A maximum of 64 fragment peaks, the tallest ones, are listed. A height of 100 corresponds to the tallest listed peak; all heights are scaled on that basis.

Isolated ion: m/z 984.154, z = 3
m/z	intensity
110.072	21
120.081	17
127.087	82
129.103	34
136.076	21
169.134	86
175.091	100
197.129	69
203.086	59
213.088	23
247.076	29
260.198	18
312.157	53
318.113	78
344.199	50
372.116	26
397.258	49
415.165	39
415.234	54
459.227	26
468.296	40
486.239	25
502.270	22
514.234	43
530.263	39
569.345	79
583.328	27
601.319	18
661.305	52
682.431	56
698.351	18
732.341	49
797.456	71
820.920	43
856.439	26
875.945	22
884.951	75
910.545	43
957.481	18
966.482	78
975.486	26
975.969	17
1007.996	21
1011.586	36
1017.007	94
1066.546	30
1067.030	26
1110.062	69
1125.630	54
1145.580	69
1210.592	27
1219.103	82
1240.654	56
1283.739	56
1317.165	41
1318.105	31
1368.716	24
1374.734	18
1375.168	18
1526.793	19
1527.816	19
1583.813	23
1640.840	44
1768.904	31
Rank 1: AMDPVFASVTYGAGGGTQDNTLDITAHLK
Conf.: confident, 99%
PTMs: none
Molecular formula: C128H200N34O44S
Monoisotopic mass: 2949.4178 Da
Cleavages seen: 25 of 28
Source protein: Methylenetetrahydrofolate reductase (metF, Q72DD2)
Protein's organism: Nitratidesulfovibrio vulgaris
Identified fragments: y2 260.198 | y3 397.258 | y4 468.296 | y5 569.345 | y6 682.431 | y7 797.456 | y8 910.545 | y9 1011.586 | y10 1125.630 | y11 1240.654 | y12 1368.716 | y14 1526.793 | y15 1583.813 | y16 1640.840 | y16²⁺ 820.920 | y17²⁺ 856.439 | y18 1768.904 | y18²⁺ 884.951 | y19²⁺ 966.482 | y20²⁺ 1017.007 | y21²⁺ 1066.546 | y22²⁺ 1110.062 | y23²⁺ 1145.580 | y24²⁺ 1219.103 | y26²⁺ 1317.165 | b2 203.086 | b3 318.113 | b4 415.165 | b5 514.234 | b6 661.305 | b7 732.341 | y1-H2O 129.103 | y18-H2O²⁺ 875.945 | y19-H2O²⁺ 957.481 | y20-H2O²⁺ 1007.996 | y24-NH3²⁺ 1210.592 | a2 175.091 | a5 486.239 | int PV-CO 169.134 | int PV 197.129 | int DP 213.088 | int MD 247.076 | int DPV 312.157 | int PVF 344.199 | int PVFA 415.234 | int DPVF 459.227 | int PVFAS 502.270 | imm H 110.072 | imm F 120.081 | imm Y 136.076

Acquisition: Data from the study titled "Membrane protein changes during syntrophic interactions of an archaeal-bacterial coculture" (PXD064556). Species listed for the study: Nitratidesulfovibrio vulgaris str. Hildenborough and Methanococcus maripaludis S2. The sample: material: whole cells; medium: CCMA medium, anaerobic, 37 °C; time: stationary phase. The proteins had been digested by trypsin. Peptides were fragmented with HCD and the spectra were recorded on Orbitrap Exploris 480.